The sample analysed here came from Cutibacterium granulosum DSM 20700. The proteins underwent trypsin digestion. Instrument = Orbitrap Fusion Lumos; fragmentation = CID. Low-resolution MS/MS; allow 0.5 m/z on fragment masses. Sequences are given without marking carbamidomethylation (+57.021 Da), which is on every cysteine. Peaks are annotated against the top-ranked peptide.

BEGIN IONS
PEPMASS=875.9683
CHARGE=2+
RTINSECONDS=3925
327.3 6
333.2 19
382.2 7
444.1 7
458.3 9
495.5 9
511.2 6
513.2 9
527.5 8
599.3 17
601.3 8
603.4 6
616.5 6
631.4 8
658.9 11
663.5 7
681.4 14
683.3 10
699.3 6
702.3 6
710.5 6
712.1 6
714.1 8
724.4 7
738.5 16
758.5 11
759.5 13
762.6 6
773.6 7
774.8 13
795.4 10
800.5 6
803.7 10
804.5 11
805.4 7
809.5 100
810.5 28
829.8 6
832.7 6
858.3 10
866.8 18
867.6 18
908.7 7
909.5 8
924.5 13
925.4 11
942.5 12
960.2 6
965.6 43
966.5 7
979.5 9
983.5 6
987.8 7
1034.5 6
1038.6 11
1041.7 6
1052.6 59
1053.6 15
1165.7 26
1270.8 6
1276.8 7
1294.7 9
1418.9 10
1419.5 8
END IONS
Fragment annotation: 333.2 y2, 458.3 b4, 599.3 y4, 681.4 b6-H2O, 699.3 b6, 758.5 a7, 809.5 y6, 810.5 y6 13C, 924.5 b9-H2O, 942.5 b9, 965.6 y8, 966.5 y8 13C, 1034.5 y9-H2O, 1052.6 y9, 1053.6 y9 13C, 1165.7 y10, 1276.8 y11-NH3
Plausible peptides:
#1 WSIAQISGVPIHEWK - 99%
Molecular formula: C83H123N21O21; Mass error: +1.0 ppm; Backbone bonds with an ion: 7 of 14; Taxon: Cutibacterium granulosum; Neutral mass: 1749.922 Da; Peptide ends: one end was not made by the enzyme; Residues whose order the peaks leave open: W1-A4, G8-V9, P10-I11, H12-E13, W14-K15